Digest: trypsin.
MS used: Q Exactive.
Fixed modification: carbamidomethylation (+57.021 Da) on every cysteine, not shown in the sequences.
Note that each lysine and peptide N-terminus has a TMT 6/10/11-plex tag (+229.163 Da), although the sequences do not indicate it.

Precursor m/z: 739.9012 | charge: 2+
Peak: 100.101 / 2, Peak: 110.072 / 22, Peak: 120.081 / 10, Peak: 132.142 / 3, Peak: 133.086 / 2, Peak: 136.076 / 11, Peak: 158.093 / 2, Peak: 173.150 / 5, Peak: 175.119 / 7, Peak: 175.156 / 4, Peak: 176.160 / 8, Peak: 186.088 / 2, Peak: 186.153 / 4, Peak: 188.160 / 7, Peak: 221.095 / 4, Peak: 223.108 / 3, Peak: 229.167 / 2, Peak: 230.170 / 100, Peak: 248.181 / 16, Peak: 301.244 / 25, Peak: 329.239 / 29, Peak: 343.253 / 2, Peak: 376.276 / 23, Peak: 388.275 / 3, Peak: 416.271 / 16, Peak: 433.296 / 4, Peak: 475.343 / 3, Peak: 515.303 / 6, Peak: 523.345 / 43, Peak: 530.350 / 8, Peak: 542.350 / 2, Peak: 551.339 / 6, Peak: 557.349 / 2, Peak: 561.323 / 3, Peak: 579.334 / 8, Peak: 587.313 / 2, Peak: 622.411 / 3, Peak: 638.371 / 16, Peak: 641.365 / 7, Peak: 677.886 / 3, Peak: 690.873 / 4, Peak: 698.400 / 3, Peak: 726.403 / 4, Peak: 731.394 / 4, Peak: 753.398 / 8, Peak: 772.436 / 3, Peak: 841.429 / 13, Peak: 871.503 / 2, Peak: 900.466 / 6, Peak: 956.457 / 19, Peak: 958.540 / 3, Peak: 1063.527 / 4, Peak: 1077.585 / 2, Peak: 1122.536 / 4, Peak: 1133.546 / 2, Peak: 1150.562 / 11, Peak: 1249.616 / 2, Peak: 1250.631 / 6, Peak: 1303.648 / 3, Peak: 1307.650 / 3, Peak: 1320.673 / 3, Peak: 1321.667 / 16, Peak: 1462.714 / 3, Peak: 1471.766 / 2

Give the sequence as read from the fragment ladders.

With m/z 739.9012 and charge 2+, the precursor has a neutral mass of 1477.788 Da.

From a start of water plus a proton (19.018), the y ions read from the C-terminal end:
y1 376.276: +357.258 = K(+229.16)
y2 523.345: +147.069 = F
y3 638.371: +115.026 = D
y4 753.398: +115.027 = D
y5 900.466: +147.068 = F
y6 1063.527: +163.061 = Y
y7 1150.562: +87.035 = S
Between the last y ion and the whole peptide (MH+): 328.23 = V with the terminal +229.16

b ions, from the N-terminus, starting at a proton (1.007):
b1 329.239: +328.232 = V with the terminal +229.16
b2 416.271: +87.032 = S
b3 579.334: +163.063 = Y
b4 726.403: +147.069 = F
b5 841.429: +115.026 = D
b6 956.457: +115.028 = D
Step from the last b ion to MH+ less water: 504.33 = a gap, perhaps F + K(+229.16)

The match is the peptide VSYFDDFK. Its calculated mass is 1477.786 Da.

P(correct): 99%
Peak labels:
120.081,immonium F
136.076,immonium Y
230.170,tag ion
301.244,a1
329.239,b1
376.276,y1
388.275,a2
416.271,b2
523.345,y2
551.339,a3
561.323,b3-H2O
579.334,b3
638.371,y3
726.403,b4
731.394,parent-NH3++
753.398,y4
841.429,b5
900.466,y5
956.457,b6
1063.527,y6
1150.562,y7